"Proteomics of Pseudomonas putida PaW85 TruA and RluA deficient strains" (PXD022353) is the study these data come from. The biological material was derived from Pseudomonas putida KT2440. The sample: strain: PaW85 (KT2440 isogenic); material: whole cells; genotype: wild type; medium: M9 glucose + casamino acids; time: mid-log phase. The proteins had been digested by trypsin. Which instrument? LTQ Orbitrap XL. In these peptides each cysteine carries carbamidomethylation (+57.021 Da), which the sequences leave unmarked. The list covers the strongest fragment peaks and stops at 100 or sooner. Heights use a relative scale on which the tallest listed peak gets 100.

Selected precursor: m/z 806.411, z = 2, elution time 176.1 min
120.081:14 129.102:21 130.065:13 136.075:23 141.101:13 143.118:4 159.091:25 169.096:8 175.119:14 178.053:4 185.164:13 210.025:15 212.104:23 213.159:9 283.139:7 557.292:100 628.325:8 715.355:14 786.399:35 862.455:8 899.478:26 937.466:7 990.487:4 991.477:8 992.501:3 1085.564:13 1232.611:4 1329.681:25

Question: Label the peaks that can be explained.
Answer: 557.292: y5, 628.325: y6, 715.355: y7, 786.399: y8, 899.478: y9, 1085.564: y10, 1232.611: y11, 1329.681: y12, 169.096: b2, 283.139: b3, 129.102: y1-H2O, 141.101: a2, 212.104: internal PN, 120.081: F immonium, 159.091: W immonium

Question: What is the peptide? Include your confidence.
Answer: APNPFWLASAPPTDK
Match probability: 0.99

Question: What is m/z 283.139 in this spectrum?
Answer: The peak at m/z 283.139 is the ion b3, which here means the first 3 residues (APN), charge 1+.

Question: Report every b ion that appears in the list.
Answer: b2 and b3.